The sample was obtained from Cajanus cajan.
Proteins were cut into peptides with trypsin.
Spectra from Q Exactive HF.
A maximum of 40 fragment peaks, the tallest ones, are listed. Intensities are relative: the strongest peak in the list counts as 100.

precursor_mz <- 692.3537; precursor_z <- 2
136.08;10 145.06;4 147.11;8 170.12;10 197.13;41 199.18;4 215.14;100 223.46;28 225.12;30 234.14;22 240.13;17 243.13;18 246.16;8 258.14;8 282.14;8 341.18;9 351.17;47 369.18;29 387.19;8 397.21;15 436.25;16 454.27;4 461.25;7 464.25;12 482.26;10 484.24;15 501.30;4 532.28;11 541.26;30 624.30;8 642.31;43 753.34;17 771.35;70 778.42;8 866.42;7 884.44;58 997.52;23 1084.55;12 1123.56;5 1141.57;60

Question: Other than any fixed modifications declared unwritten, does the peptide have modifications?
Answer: None to report.

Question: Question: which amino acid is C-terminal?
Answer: K, that is, lysine.

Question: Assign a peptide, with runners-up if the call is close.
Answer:
  EIGSLIETGSYSK, 99%

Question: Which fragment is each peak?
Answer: 136.08 Imm-Y; 145.06 internal-GS; 147.11 y1; 215.14 a2; 225.12 b2-H2O; 234.14 y2; 240.13 internal-IGS-H2O; 243.13 b2; 258.14 internal-IGS; 282.14 b3-H2O; 369.18 b4-H2O; 387.19 b4; 397.21 y3; 482.26 b5-H2O; 484.24 y4; 541.26 y5; 624.30 y6-H2O; 642.31 y6; 753.34 y7-H2O; 771.35 y7; 866.42 y8-H2O; 884.44 y8; 997.52 y9; 1084.55 y10; 1123.56 y11-H2O; 1141.57 y11

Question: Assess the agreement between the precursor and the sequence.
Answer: Calculation gives m/z 692.3537, hence an error of -0.1 ppm.

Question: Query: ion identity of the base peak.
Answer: The ion observed at m/z 215.14 is a2. It represents the first 2 residues (EI), charge 1+, minus CO.

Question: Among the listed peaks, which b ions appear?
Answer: b2 and b4.